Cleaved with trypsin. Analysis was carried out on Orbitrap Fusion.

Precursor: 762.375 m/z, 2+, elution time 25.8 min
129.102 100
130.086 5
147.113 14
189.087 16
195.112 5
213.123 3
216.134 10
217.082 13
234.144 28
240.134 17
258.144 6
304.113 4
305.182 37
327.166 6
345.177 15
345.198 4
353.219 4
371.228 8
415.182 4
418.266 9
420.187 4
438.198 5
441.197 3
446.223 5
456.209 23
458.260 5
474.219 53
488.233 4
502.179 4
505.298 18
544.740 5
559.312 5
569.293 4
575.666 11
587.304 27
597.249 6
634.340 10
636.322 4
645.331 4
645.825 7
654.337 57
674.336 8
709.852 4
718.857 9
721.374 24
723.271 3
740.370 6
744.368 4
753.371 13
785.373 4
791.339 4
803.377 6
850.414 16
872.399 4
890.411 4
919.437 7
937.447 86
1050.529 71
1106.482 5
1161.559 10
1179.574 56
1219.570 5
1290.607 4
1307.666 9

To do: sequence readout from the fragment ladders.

Neutral mass 1522.735 Da (precursor m/z 762.375, 2+).

We read the y series from the C-terminus, starting from water plus a proton (19.018):
y1 147.113: +128.095 = K
y2 234.144: +87.031 = S
y3 305.182: +71.038 = A
y4 418.266: +113.084 = L/I
y5 505.298: +87.032 = S
y6 634.340: +129.042 = E
y7 721.374: +87.034 = S
y8 850.414: +129.040 = E
y9 937.447: +87.033 = S
y10 1050.529: +113.082 = L/I
y11 1179.574: +129.045 = E
y12 1307.666: +128.092 = K
From the final y ion to the full peptide (MH+): 216.08 = a gap (could be D + T, or E + S, in either order)

Start at 1.007 (a proton) and follow the b series from the N-terminus:
b2 217.082: +216.075 = a gap (could be D + T, or E + S, in either order)
b3 345.177: +128.095 = K
b4 474.219: +129.042 = E
b5 587.304: +113.085 = L/I
b6 674.336: +87.032 = S
b7 803.377: +129.041 = E
b8 890.411: +87.034 = S
b10 1106.482: +216.071 = a gap (could be D + T, or E + S, in either order)
b11 1219.570: +113.088 = L/I
b12 1290.607: +71.037 = A
Gap between the last b ion and the whole peptide (MH+, less water): 215.13 = a gap (could be K + S, in either order)

These steps get as far as <216.075>KELSESESLASK, leaving the gaps open. Read L as L or I.

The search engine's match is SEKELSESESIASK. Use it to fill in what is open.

216.075 Da is SE, whose residues add up to 216.075.
The peptide's calculated mass is 1522.736 Da.

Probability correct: 99%
Ions assigned: {"y1-H2O": 129.10, "y9": 937.45, "y10": 1050.53, "y12^2": 654.34, "y11": 1179.57, "b4": 474.22, "y3": 305.18, "y2": 234.14, "b5": 587.30, "y7": 721.37, "b4-H2O": 456.21, "y5": 505.30, "int EK-H2O": 240.13, "a2": 189.09, "y8": 850.41, "b3": 345.18, "y1": 147.11, "precursor-H2O^2": 753.37, "b2": 217.08, "y6": 634.34, "y2-H2O": 216.13, "y11-H2O": 1161.56, "y4": 418.27, "y12": 1307.67, "y13^2": 718.86, "int KEL": 371.23, "b6": 674.34, "y9-H2O": 919.44, "y12-NH3^2": 645.83, "int EK": 258.14, "b3-H2O": 327.17, "b7": 803.38, "b10-H2O^2": 544.74, "int KELS": 458.26, "a5": 559.31, "y1-NH3": 130.09, "b10": 1106.48, "a4": 446.22, "b11": 1219.57, "b12": 1290.61, "b8-H2O": 872.40, "b8": 890.41, "b5-H2O": 569.29, "int SES": 304.11, "y12-H2O^2": 645.33, "b7-H2O": 785.37, "int KEL-H2O": 353.22, "y13-H2O^2": 709.85}